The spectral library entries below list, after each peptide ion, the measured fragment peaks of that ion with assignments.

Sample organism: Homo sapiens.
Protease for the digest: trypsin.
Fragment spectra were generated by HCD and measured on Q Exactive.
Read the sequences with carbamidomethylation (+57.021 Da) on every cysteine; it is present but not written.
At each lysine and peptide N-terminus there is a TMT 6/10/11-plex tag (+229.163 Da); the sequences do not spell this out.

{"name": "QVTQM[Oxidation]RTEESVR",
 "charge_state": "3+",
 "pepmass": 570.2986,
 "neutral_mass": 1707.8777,
 "msms": [[120.389, 2], [123.621, 2], [132.630, 2], [158.092, 5, "y1-NH3"], [163.144, 2], [175.119, 25, "y1"], [188.160, 3], [191.815, 3], [199.072, 4], [212.139, 18], [230.171, 42, "tag ion"], [248.181, 12], [263.458, 3], [270.670, 3], [274.186, 3, "y2"], [279.676, 3], [328.113, 4], [328.736, 3], [329.238, 4], [330.234, 5, "a1"], [331.218, 14], [358.229, 18, "b1"], [359.213, 28], [361.220, 11, "y3"], [376.275, 17], [416.716, 4], [451.723, 4], [457.297, 19, "b2"], [464.812, 4], [467.606, 4], [474.777, 4], [490.261, 5, "y4"], [525.286, 8], [529.258, 4], [530.347, 11, "a3"], [534.292, 6], [542.961, 6], [548.966, 100, "parent-CH4SO+++"], [555.808, 5], [558.344, 4, "b3"], [578.826, 5], [582.628, 4], [642.840, 17], [644.338, 5], [686.354, 12], [690.344, 4], [718.357, 4, "b10++"], [720.351, 15, "y6"], [744.385, 15], [744.887, 17], [745.391, 32], [797.637, 5], [833.427, 4], [1156.912, 5]]}
Confidence: 99%

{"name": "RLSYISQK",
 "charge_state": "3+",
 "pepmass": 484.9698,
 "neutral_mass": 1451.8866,
 "msms": [[136.076, 44, "immonium Y"], [175.119, 7], [188.160, 4], [193.640, 16, "b1++"], [230.170, 95, "tag ion"], [236.184, 4], [243.665, 8], [244.157, 4, "y2-NH3++"], [248.181, 11], [279.700, 16], [284.693, 9, "b3-H2O++"], [293.697, 21, "b3++"], [315.259, 5], [343.255, 17], [344.250, 9], [361.232, 80], [369.244, 9], [374.737, 8], [375.229, 18, "b4++"], [376.276, 85, "y1"], [385.236, 34], [413.747, 9], [414.292, 24], [417.773, 38], [427.744, 14], [431.771, 14, "b5++"], [444.301, 4], [454.333, 5], [463.930, 4], [472.296, 23], [479.296, 12, "parent-NH3+++"], [482.327, 16, "b2-NH3"], [487.308, 20, "y2-NH3"], [504.335, 30, "y2"], [525.319, 4, "y7-H2O++"], [536.306, 23], [539.316, 10, "b7++"], [548.321, 9], [551.350, 15], [569.361, 65, "b3-NH3"], [573.346, 11], [573.711, 4], [574.342, 4, "y3-NH3"], [586.386, 4, "b3"], [591.367, 100, "y3"], [593.329, 17], [601.340, 13], [618.366, 14], [641.378, 4], [647.889, 19], [648.391, 34], [704.441, 23], [714.414, 8], [716.398, 7], [721.456, 25, "a4"], [732.424, 37, "b4-NH3"], [749.452, 22, "b4"], [811.457, 9], [813.465, 4], [834.542, 12, "a5"], [845.511, 9, "b5-NH3"], [862.534, 7, "b5"], [1138.638, 8], [1142.662, 7]]}
Confidence: 99%

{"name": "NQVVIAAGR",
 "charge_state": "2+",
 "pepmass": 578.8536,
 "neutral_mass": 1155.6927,
 "msms": [[136.076, 11], [149.045, 6], [158.092, 22, "y1-NH3"], [167.056, 19], [169.134, 3], [172.108, 6], [173.150, 12], [175.119, 50, "y1"], [175.157, 4], [176.160, 9], [186.153, 4], [215.114, 13, "y2-NH3"], [230.170, 100, "tag ion"], [232.141, 9, "y2"], [243.109, 3], [247.197, 4], [248.181, 34], [273.176, 4], [284.197, 3, "internal-VIA"], [286.152, 13, "y3-NH3"], [286.175, 8], [303.178, 9, "y3"], [312.179, 4], [316.218, 12, "a1"], [331.219, 4], [335.708, 16], [344.214, 30, "b1"], [357.190, 7, "y4-NH3"], [359.029, 7], [361.240, 6], [374.215, 13, "y4"], [376.276, 46], [392.251, 4], [418.997, 8], [444.278, 12, "a2"], [460.264, 4], [472.272, 48, "b2"], [475.004, 6], [475.347, 8], [487.300, 15, "y5"], [523.345, 4], [543.347, 11, "a3"], [546.348, 21], [569.847, 4, "parent-H2O++"], [570.340, 26, "parent-NH3++"], [571.341, 54, "b3"], [572.400, 25], [586.367, 18, "y6"], [642.419, 3], [655.326, 10], [670.408, 74, "b4"], [673.335, 14], [685.435, 13, "y7"], [783.492, 34, "b5"], [789.987, 4], [813.497, 18, "y8"], [854.527, 13, "b6"], [925.574, 8, "b7"], [927.541, 20], [985.562, 6], [998.573, 36], [999.576, 48], [1001.586, 48], [1002.584, 54]]}
Confidence: 99%